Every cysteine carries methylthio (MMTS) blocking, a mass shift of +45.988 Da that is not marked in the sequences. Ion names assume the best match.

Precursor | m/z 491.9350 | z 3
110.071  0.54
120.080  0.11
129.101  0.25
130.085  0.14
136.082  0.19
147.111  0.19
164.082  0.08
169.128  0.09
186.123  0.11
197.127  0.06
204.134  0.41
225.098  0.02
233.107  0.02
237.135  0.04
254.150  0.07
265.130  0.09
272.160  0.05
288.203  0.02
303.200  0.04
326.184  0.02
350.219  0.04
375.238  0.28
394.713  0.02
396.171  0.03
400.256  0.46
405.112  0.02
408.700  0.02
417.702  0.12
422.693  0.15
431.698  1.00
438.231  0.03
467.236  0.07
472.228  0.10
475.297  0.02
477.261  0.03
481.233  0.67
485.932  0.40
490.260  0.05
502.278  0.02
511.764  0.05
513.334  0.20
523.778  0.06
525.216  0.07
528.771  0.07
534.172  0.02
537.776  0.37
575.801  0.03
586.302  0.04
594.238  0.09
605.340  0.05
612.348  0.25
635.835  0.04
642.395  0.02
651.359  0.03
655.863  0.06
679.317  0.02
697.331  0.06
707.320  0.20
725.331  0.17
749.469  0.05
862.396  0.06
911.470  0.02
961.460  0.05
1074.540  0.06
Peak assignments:
ion	m/z
b7^2	431.698
b8^2	481.233
immonium H	110.071
y4	400.256
y2	204.134
parent-H2O^3	485.932
b9^2	537.776
y7^2	375.238
y1-H2O	129.101
b6-H2O	707.320
y1	147.111
b6	725.331
b7-H2O^2	422.693
y1-NH3	130.085
y2-H2O	186.123
b8-H2O^2	472.228
b5-H2O	594.238
b2	265.130
b1	164.082
b4	525.216
b9-H2O^2	528.771
PVG internal	254.150
y12^2	655.863
b7	862.396
PV internal	197.127
a6	697.331
b9	1074.540
y7	749.469
y11^2	605.340
b8	961.460
a2	237.135
y3	303.200
LHV internal	350.219
b11^2	635.835
b10^2	586.302
b3	396.171
y9^2	475.297
Leading candidate: (+26.02)-HTMESLHVIPVGK (75%)
Neutral mass: 1472.783 Da

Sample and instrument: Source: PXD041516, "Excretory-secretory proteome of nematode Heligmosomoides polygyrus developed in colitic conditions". This sample is of Heligmosomoides polygyrus bakeri origin. Conditions of this sample: material: excretory-secretory products; time: L4 stage (6 days post infection). Proteins were digested with trypsin. Mass spectrometer: LTQ Orbitrap Elite.